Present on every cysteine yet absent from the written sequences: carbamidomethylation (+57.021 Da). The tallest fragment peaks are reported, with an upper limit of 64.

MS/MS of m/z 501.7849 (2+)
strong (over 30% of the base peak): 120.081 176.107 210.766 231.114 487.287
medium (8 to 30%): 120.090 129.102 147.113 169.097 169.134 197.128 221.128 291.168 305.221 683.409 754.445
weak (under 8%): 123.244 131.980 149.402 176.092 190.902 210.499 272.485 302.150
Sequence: FTAPVPVGSK
Match confidence: very strong
PTMs: none | Molecular formula: C47H75N11O13 | Calculated mass: 1001.5546 Da | Precursor error: +0.7 ppm | Intensity explained: 74% | Source protein: Acyl dehydratase (H16_A1070, Q0KCR0) | Location: 96-105 | Taxon: Cupriavidus necator | Observed mass: 1001.555 Da | Order taken from the database: F1-T2, P4-V5, P6-V7, G8-S9
Peaks accounted for: 147.113 y1; 291.168 y3; 487.287 y5; 683.409 y7; 754.445 y8; 129.102 y1-H2O; 231.114 b2-H2O; 302.150 b3-H2O; 221.128 a2; 169.097 int(AP); 169.134 int(PV-CO); 197.128 int(PV); 120.081 F immonium

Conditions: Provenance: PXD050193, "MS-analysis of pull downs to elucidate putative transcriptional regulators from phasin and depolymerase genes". The sample was prepared from Cupriavidus necator H16. Conditions of this sample: strain: Re2058/pCB113 (derived from H16); material: promoter pull-down eluate from crude protein extract; medium: mineral salts medium with canola oil and urea; treatment: promoter DNA pull-down. Digestion: trypsin. The instrument in this experiment was Q Exactive HF. Note that fragments of known charge are reported as if singly charged.